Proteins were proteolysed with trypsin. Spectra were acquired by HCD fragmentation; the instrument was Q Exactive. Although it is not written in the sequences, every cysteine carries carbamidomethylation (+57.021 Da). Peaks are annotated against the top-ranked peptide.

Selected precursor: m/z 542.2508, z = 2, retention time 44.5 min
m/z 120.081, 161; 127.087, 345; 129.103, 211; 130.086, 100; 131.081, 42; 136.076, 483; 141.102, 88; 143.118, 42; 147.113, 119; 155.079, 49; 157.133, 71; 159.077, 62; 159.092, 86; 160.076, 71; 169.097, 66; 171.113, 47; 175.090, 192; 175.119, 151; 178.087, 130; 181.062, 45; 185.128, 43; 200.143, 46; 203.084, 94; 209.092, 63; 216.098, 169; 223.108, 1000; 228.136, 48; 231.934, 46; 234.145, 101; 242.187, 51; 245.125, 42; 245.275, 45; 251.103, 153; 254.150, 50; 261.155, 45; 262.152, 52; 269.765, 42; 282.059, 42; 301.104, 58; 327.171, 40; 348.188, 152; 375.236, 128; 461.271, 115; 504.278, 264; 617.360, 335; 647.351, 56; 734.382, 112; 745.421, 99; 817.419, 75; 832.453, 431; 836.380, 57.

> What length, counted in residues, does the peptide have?
Number of residues: 9.

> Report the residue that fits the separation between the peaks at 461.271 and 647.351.
The gap comes to 186.080. The residue that fits is tryptophan (W), residue mass 186.079.

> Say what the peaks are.
y1 +K 147.113, y2 +S 234.145, y3 +N 348.188, y4 +I 461.271, y5 +W 647.351, y6 +S 734.382, b2 +AM 203.084, y1-H2O 129.103, y1-NH3 130.086, y7-CH4SO 817.419, a2 175.090, imm(W) 159.092

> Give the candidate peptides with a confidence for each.
1. AMM[+15.9949]SWINSK (confidence 0.98)